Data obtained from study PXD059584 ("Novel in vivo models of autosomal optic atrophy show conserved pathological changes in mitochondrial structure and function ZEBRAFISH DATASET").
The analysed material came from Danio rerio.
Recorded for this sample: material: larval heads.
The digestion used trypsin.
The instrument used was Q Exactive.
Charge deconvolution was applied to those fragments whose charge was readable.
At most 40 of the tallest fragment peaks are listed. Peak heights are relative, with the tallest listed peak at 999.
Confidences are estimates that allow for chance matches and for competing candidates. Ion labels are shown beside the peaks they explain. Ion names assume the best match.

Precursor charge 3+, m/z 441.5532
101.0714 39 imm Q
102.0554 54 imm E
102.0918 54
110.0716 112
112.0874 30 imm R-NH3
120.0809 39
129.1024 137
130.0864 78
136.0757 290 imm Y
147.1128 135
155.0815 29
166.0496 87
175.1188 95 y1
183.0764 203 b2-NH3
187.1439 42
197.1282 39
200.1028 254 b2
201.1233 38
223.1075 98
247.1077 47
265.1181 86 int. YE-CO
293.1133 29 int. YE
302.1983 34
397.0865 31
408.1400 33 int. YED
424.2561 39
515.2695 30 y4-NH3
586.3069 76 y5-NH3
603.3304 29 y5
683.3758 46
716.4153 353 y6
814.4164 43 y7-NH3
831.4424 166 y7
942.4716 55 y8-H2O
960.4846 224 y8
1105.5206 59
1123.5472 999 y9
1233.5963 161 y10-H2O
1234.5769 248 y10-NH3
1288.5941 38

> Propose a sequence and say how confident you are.
  AQYEDIANRSR (99%)

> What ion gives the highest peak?
That's y9 at m/z 1123.5472, in other words the last 9 residues (YEDIANRSR), charge 1+.

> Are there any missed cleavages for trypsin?
No cut occurred after R9, so the count is 1.

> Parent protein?
Keratin, type II cytoskeletal 8 (krt8, Q6NWF6), residues 289 to 299 (other genes whose proteins hold it: 2).

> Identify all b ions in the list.
b2.